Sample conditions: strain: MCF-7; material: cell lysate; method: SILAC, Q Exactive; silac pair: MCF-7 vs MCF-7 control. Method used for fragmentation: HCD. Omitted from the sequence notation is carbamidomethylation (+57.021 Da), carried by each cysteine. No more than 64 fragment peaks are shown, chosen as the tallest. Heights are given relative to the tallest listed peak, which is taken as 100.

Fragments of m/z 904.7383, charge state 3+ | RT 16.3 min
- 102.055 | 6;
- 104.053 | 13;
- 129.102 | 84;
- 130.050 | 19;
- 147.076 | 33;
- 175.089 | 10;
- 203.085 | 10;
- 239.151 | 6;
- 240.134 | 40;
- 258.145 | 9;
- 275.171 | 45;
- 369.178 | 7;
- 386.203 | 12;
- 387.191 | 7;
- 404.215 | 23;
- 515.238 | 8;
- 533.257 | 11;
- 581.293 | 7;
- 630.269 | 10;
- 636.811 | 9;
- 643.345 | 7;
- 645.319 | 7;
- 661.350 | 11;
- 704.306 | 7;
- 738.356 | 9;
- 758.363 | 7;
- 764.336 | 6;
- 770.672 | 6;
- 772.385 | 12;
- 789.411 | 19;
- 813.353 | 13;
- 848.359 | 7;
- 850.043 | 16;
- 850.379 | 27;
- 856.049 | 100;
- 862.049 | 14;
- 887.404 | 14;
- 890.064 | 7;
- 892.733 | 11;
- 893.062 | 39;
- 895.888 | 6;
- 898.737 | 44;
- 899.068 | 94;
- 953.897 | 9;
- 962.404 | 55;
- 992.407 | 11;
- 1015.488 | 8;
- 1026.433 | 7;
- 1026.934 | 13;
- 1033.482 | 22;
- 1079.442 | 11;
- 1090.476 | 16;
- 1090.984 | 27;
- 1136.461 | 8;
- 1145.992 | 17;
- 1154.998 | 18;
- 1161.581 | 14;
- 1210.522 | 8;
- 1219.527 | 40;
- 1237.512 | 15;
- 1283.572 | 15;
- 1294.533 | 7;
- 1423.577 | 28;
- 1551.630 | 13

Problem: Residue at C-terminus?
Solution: Glutamine (Q).

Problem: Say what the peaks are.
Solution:
y1	147.076
y2	275.171
y3	404.215
y4	533.257
y5	661.350
y6	789.411
y8	1033.482
y9	1161.581
y9^2+	581.293
y10^2+	645.319
y12^2+	738.356
b2	203.085
b6	704.306
b8	848.359
b10	992.407
b11	1079.442
b12	1136.461
b13	1237.512
b14	1294.533
b15	1423.577
b16	1551.630
b19^2+	962.404
b20^2+	1026.433
b21^2+	1090.476
b22^2+	1154.998
b23^2+	1219.527
b24^2+	1283.572
y1-17	130.050
y2-17	258.145
y3-18	386.203
y3-17	387.191
y5-18	643.345
y6-17	772.385
y7-17	887.404
y10-17^2+	636.811
b18-18^2+	895.888
b19-17^2+	953.897
b22-18^2+	1145.992
b23-18^2+	1210.522
a2	175.089
precursor-18^3+	898.737
precursor-17^3+	899.068
immonium E	102.055
immonium M	104.053
b20^2+ isotope	1026.934
b21^2+ isotope	1090.984

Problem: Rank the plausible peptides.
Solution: MASEREGSGSSGTGEQKEDQKEEKQ
Confidence in the match: almost certain, 99%

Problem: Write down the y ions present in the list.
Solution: y1, y2, y3, y4, y5, y6, y8, y9, y10 and y12.

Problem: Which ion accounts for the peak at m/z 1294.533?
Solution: m/z 1294.533 is b14: the first 14 residues (MASEREGSGSSGTG), charge 1+.